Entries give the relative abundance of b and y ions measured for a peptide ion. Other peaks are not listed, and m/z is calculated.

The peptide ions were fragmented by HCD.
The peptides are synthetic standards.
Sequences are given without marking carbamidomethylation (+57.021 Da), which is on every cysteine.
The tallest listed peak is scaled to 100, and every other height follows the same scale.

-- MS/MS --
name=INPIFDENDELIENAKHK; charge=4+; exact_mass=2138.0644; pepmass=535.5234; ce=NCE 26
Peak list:
147.113[12] = y1
228.134[80] = b2
284.172[25] = y2
299.177[5] = y5++
325.187[46] = b3
363.698[19] = y6++
399.547[2] = y10+++
412.267[2] = y3
420.240[73] = y7++
437.561[5] = y11+++
438.271[72] = b4
476.782[100] = y8++
483.304[2] = y4
518.918[6] = y13+++
541.304[65] = y9++
567.941[5] = y14+++
585.340[27] = b5
597.347[16] = y5
598.817[97] = y10++
637.986[61] = y16+++
655.839[71] = y11++
700.366[21] = b6
720.360[22] = y12++
726.389[37] = y6
777.873[35] = y13++
829.409[16] = b7
839.473[23] = y7
851.408[44] = y14++
907.950[8] = y15++
952.557[10] = y8
1058.479[2] = b9

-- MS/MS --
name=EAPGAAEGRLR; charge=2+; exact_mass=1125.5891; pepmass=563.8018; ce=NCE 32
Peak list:
175.119[7] = y1
201.087[3] = b2
288.203[1] = y2
315.688[1] = y5++
351.206[1] = y6++
355.161[1] = b4
386.725[1] = y7++
415.236[1] = y8++
426.198[3] = b5
444.304[1] = y3
463.762[100] = y9++
497.235[1] = b6
499.281[32] = y10++
501.326[6] = y4
626.278[1] = b7
630.368[2] = y5
701.405[3] = y6
772.442[1] = y7
829.464[3] = y8
839.401[1] = b9
926.517[5] = y9
952.485[2] = b10
997.554[1] = y10

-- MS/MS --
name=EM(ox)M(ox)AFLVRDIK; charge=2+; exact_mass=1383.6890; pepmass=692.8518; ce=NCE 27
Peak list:
147.113[32] = y1
260.197[100] = y2
277.085[14] = b2
375.224[4] = y3
424.121[6] = b3
445.777[1] = y7++
495.158[4] = b4
531.325[19] = y4
554.813[11] = y9++
563.257[7] = b9++
628.331[19] = y10++
630.393[22] = y5
642.226[3] = b5
743.477[23] = y6
890.546[31] = y7
961.583[24] = y8
1010.480[1] = b8
1125.507[45] = b9
1238.591[14] = b10

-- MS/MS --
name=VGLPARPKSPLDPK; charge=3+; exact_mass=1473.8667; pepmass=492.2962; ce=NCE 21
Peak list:
147.113[1] = y1
157.097[2] = b2
244.166[53] = y2
270.181[5] = b3
328.684[1] = y6++
453.780[1] = b9++
554.827[1] = y10++
569.329[1] = y5
603.354[49] = y11++
616.362[100] = b12++
659.896[3] = y12++
688.406[14] = y13++
819.520[1] = b8
906.552[1] = b9

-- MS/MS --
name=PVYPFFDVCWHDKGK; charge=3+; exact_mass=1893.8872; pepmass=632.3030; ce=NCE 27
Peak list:
147.113[1] = y1
197.128[47] = b2
204.134[4] = y2
332.229[7] = y3
360.192[22] = b3
385.701[1] = y6++
447.256[4] = y4
457.245[1] = b4
465.716[2] = y7++
515.250[7] = y8++
572.764[1] = y9++
584.315[4] = y5
604.313[2] = b5
646.298[4] = y10++
719.832[8] = y11++
751.381[1] = b6
768.359[100] = y12++
770.394[5] = y6
782.340[2] = b12++
849.890[90] = y13++
866.408[5] = b7
899.424[12] = y14++
930.425[6] = y7
965.477[1] = b8
1029.493[4] = y8
1144.520[4] = y9
1291.589[4] = y10
1438.657[1] = y11

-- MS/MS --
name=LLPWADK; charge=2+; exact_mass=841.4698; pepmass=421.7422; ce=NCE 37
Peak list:
147.113[42] = y1
227.175[18] = b2
262.140[59] = y2
308.658[32] = y5++
333.177[100] = y3
519.256[77] = y4
616.309[67] = y5
729.393[1] = y6